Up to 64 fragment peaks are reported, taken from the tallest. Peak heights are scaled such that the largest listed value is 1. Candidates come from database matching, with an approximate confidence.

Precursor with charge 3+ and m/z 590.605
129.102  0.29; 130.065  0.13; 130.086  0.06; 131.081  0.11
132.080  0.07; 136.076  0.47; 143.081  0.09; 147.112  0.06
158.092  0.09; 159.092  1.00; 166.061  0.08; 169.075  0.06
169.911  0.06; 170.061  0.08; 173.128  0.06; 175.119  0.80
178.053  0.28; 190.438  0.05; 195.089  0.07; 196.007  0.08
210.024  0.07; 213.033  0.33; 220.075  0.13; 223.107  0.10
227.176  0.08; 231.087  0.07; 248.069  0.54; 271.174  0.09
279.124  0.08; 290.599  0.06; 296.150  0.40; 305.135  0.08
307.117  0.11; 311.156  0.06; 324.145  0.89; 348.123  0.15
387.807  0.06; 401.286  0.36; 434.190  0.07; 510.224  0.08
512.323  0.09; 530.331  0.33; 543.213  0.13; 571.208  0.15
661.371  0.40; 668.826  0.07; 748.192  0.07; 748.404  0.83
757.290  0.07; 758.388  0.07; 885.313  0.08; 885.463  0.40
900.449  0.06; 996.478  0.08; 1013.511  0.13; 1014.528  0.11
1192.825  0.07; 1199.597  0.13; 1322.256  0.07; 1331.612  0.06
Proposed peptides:
  SC(+57.02)WHWQHSMEILR [0.99]
PTMs: carbamidomethylation on C2; Formula: C78H112N24O20S2; Share of listed intensity explained: 65%; Backbone bonds with an ion: 10 of 12; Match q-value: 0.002; Neutral mass: 1768.793 Da; Order taken from the database: S1-C2
Matched peaks: {"158.092": "y1-17", "159.092": "immonium W", "175.119": "y1", "220.075": "a2", "227.176": "int IL", "248.069": "b2", "271.174": "y2-17", "296.150": "int WH-28", "324.145": "int WH", "348.123": "int SME", "401.286": "y3", "510.224": "int WHW", "512.323": "y4-18", "530.331": "y4", "543.213": "a4", "571.208": "b4", "661.371": "y5", "668.826": "y10^2+", "748.404": "y6", "757.290": "b5", "885.463": "y7", "1013.511": "y8", "1199.597": "y9"}

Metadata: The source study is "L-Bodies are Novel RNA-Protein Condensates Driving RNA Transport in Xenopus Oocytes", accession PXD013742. Material from Xenopus laevis was analysed. Sample conditions: material: oocyte lysate, cross-linked, size-exclusion void-volume fractions; time: stage II oocyte; treatment: control IgG immunoprecipitation. Peptides were produced with trypsin as the protease. Acquisition instrument: Q Exactive.